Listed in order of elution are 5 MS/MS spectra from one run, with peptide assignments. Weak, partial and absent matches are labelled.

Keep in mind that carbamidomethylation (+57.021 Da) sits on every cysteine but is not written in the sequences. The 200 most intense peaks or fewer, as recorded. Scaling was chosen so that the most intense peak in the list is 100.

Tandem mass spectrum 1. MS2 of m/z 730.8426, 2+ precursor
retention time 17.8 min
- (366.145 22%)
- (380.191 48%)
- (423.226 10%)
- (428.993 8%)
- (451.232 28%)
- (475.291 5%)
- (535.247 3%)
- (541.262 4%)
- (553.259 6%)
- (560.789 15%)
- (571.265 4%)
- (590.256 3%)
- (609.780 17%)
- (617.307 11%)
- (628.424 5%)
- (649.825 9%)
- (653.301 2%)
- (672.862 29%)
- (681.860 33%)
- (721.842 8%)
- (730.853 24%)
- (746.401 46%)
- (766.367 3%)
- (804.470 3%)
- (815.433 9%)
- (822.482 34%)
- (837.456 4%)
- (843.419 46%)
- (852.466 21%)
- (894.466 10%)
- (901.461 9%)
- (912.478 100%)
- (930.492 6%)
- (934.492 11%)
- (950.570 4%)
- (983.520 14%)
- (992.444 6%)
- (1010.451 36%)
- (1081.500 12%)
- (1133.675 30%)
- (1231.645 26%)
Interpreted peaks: 380.191 b3, 451.232 b4, 475.291 y5, 560.789 y12-H3PO4++, 609.780 y12++, 617.307 b6-H3PO4, 681.860 parent-H3PO4++, 721.842 parent-H2O++, 746.401 y8, 815.433 y9-H3PO4, 912.478 y10-H3PO4, 983.520 y11-H3PO4, 992.444 y10-H2O, 1010.451 y10, 1081.500 y11
Possible identities:
#1 IEHAPS(ph)PSSGGTLK - probable, 90%
Modifications: phosphorylation on S6
Elemental formula: C59H98N17O24P
Calculated mass: 1459.6708 Da
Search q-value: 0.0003
Protein match: Cyclin-dependent kinase 13 (CDK13, Q14004)
Species: Homo sapiens

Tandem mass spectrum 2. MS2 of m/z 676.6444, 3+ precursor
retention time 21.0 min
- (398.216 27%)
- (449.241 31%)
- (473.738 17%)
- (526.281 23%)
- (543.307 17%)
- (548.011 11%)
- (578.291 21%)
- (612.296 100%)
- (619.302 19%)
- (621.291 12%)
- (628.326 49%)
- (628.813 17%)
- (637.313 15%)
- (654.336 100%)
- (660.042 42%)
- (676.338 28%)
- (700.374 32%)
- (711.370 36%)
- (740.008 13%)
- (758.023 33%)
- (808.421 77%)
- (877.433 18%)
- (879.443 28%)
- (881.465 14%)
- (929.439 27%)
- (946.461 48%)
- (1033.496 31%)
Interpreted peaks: 398.216 b3, 449.241 y5, 526.281 b4, 612.296 y6, 637.313 b5-NH3, 654.336 b5, 711.370 y7, 808.421 y8, 877.433 y9-H3PO4, 879.443 b7
Possible identities:
#1 FIHQQPQSSS(ph)PVYGSSAK - uncertain, 60%
#2 FIHQQPQS(ph)SSPVYGSSAK - outside chance, 20%
#3 FIHQQPQSS(ph)SPVYGSSAK - outside chance, 20%
Protein match: Paxillin (PXN, P49023)
Species: Homo sapiens

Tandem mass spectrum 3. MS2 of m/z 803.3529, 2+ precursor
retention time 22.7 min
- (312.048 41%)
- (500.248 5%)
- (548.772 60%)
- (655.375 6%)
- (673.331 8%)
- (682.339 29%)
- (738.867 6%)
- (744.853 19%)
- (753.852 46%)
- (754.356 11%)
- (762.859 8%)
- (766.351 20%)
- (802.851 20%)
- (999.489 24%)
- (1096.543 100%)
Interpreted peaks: 500.248 y9++, 548.772 y10++, 655.375 y6, 682.339 y13-H3PO4++, 999.489 y9, 1096.543 y10
Possible identities:
#1 GSS(ph)PTPPCSPVQPSK - favoured, 65%
#2 GSSPT(ph)PPCSPVQPSK - outside chance, 25%
Protein match: Double-stranded RNA-binding protein Staufen homolog 2 (STAU2, Q9NUL3)
Species: Homo sapiens

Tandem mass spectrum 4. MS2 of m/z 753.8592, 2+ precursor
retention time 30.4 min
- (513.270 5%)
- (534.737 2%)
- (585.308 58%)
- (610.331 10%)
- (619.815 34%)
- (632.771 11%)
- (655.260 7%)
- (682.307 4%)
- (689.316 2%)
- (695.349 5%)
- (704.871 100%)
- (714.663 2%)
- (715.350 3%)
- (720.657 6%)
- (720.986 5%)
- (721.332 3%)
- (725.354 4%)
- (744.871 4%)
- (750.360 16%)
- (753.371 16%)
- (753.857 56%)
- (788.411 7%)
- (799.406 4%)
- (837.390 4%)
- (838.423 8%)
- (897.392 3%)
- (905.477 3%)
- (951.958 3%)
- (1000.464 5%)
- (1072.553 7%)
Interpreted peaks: 585.308 y11++, 610.331 y6, 619.815 y12-H3PO4++, 704.871 parent-H3PO4++, 725.354 y7, 753.857 parent++, 799.406 b8-H3PO4, 897.392 b8, 1072.553 y10
Possible identities:
#1 AVS(ph)PPHLDGPPSPR - probable, 90%
Modifications: phosphorylation on S3
Elemental formula: C63H100N19O22P
Calculated mass: 1505.7028 Da
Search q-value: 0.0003
Protein match: Protein PML (PML, P29590)
Species: Homo sapiens

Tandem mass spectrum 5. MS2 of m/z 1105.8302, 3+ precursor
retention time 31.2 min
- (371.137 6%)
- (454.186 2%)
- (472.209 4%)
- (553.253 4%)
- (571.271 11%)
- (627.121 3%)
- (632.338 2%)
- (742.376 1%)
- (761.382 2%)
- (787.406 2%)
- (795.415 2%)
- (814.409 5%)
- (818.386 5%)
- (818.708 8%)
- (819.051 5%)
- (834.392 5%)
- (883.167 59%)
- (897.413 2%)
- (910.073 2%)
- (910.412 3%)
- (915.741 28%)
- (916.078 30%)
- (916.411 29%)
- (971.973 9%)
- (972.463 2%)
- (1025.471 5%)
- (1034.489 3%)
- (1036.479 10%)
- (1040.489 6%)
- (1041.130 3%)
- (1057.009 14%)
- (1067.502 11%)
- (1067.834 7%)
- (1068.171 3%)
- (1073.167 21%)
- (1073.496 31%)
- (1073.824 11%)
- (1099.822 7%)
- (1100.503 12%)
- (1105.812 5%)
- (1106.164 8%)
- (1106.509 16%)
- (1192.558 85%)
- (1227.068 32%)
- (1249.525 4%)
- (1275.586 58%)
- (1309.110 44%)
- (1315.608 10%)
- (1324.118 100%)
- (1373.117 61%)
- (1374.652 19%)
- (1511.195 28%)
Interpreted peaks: 472.209 y4-NH3, 553.253 b6-H2O, 571.271 b6, 742.376 y15++, 787.406 y8, 814.409 y17++, 834.392 b9-H3PO4, 971.973 y20++, 1036.479 y21++, 1073.167 parent-H3PO4+++, 1073.496 parent-H3PO4+++ isotope, 1073.824 parent-H3PO4+++ 2nd isotope, 1099.822 parent-H2O+++, 1100.503 y22++, 1192.558 y24++, 1227.068 y25-H3PO4++, 1275.586 b13-H3PO4, 1324.118 y27-H3PO4++, 1373.117 y27++, 1374.652 y28-H3PO4++, 1511.195 y31-H3PO4++
Possible identities:
#1 VPSGETPPS(ph)PSQEGEEGSGLSRPGEAGLGGQER - probable, 90%
Modifications: phosphorylation on S9
Elemental formula: C132H212N41O57P
Calculated mass: 3314.4688 Da
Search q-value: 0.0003
Protein match: Zinc finger protein 219 (ZNF219, Q9P2Y4)
Species: Homo sapiens

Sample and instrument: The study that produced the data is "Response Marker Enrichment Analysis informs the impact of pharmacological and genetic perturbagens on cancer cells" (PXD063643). The material is from Homo sapiens. Conditions of this sample: strain: P31/FUJ; material: acute myeloid leukaemia cell line cells; health: acute myeloid leukaemia; extract: phosphopeptide enrichment (TiO2). The proteins underwent trypsin digestion. The instrument in this experiment was Q Exactive.